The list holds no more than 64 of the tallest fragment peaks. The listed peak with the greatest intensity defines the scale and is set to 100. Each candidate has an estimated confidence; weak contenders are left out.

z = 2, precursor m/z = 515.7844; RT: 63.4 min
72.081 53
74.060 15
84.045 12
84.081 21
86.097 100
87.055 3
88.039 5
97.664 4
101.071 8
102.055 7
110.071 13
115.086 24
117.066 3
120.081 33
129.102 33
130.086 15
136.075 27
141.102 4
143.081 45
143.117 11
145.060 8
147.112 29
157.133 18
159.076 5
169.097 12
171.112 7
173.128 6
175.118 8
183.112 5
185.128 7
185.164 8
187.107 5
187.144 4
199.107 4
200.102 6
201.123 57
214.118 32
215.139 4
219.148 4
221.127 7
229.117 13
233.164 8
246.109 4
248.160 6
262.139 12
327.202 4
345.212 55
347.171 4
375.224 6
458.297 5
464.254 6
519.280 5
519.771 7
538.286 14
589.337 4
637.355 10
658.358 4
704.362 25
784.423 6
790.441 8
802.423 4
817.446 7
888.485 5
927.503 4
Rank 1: AAALN(+0.98)MIPTK, 99%
Elemental formula: C45H79N11O14S
Theoretical neutral mass: 1029.5529 Da
Error: +1.3 ppm
Explained intensity: 47%
Bonds covered: 8 of 9
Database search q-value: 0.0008
Measured neutral mass: 1029.554 Da
Peak annotations: 86.097: imm. L/I | 345.212: y(3) | 143.081: b(2) | 129.102: y(1)-H2O | 214.118: b(3) | 147.112: y(1) | 704.362: y(6) | 115.086: a(2) | 84.081: imm. K-NH3 | 74.060: imm. T | 130.086: y(1)-NH3 | 817.446: y(7) | 248.160: y(2) | 458.297: y(4) | 888.485: y(8) | 589.337: y(5) | 327.202: b(4)

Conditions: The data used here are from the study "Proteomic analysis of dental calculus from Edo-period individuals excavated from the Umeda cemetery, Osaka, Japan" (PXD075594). The sample: organism: Homo sapiens; material: dental calculus (archaeological). The sample was digested using trypsin. Fragmentation by HCD; spectra measured on Q Exactive Plus.